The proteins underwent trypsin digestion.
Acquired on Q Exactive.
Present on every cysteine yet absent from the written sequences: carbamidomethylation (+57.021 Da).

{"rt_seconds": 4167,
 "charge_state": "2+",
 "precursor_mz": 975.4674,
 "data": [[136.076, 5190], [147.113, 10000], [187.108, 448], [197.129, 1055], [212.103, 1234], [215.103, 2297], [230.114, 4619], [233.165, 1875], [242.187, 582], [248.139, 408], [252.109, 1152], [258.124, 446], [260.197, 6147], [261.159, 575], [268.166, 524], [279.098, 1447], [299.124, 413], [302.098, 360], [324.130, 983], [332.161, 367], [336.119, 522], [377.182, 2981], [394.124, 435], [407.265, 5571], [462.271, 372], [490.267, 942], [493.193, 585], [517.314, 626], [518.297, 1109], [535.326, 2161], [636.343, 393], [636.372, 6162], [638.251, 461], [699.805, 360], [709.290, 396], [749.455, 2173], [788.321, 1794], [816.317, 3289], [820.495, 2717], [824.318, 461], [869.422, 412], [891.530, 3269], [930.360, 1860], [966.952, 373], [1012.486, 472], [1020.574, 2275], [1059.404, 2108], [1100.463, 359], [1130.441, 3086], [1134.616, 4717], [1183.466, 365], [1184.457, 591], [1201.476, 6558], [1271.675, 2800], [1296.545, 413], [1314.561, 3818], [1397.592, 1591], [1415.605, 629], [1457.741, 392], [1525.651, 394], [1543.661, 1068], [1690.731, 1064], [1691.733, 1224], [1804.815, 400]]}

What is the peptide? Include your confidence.
VDYDGEHNEAAITQFIK - firm, 99%

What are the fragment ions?
147.113,y1+
1201.476,b11+
636.372,y5+
260.197,y2+
407.265,y3+
136.076,immonium Y
1134.616,y10+
230.114,TQ internal
1314.561,b12+
816.317,b7+
891.530,y8+
1130.441,b10+
377.182,TQF internal
1271.675,y11+
820.495,y7+
215.103,b2+
1020.574,y9+
749.455,y6+
535.326,y4+
1059.404,b9+
233.165,FI-CO internal
930.360,b8+
788.321,a7+
1397.592,b13-H2O+
279.098,DY internal
212.103,TQ-H2O internal
1691.733,b15+ iso1
252.109,HN internal
518.297,y4-NH3+
1543.661,b14+
1690.731,b15+
324.130,GEH internal
490.267,ITQF internal
1415.605,b13+
517.314,y4-H2O+
1184.457,b11-NH3+
493.193,b4+
242.187,y2-H2O+
261.159,FI internal
336.119,YDG internal
187.108,a2+
394.124,DYD internal
1296.545,b12-H2O+
1525.651,b14-H2O+
636.343,y11++
1457.741,y13+
966.952,prec-NH3++
1183.466,b11-H2O+
302.098,DGE internal

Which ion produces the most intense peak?
The identity of the m/z 147.113 peak is y1+: the last residue (K), charge 1+.

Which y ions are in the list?
y1, y2, y3, y4, y5, y6, y7, y8, y9, y10, y11 and y13.